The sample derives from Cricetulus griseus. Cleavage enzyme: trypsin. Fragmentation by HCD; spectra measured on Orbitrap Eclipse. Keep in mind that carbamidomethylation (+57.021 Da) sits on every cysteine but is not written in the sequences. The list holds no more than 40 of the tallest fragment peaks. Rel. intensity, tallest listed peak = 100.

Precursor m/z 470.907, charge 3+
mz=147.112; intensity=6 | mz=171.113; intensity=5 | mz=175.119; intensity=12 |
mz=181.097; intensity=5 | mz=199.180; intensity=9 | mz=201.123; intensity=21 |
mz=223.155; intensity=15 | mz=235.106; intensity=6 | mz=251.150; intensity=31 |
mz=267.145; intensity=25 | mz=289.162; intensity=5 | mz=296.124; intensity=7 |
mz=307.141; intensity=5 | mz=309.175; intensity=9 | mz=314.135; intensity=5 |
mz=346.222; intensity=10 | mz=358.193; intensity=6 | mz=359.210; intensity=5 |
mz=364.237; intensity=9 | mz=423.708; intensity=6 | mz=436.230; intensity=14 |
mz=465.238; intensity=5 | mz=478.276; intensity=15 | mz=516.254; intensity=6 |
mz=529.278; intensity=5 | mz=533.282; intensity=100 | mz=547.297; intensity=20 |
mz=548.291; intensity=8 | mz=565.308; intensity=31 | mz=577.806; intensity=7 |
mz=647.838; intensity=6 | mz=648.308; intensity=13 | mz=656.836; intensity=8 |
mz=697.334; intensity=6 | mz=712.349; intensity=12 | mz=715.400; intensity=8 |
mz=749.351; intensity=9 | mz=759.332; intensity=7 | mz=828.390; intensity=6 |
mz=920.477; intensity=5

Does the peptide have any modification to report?
Negative.

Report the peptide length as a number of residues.
It contains 12 residues.

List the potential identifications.
1) HLLNSPTDPFNR [0.99]

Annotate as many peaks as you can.
mz,ion
175.119,y1+
223.155,a2+
251.150,b2+
267.145,y4++
289.162,y2+
296.124,int(PTD-H2O)
314.135,int(PTD)
346.222,b3-H2O+
364.237,b3+
423.708,y7++
436.230,y3+
478.276,b4+
516.254,y4-NH3+
533.282,y4+
547.297,b5-H2O+
565.308,b5+
648.308,y5+
749.351,y6+
828.390,y7-H2O+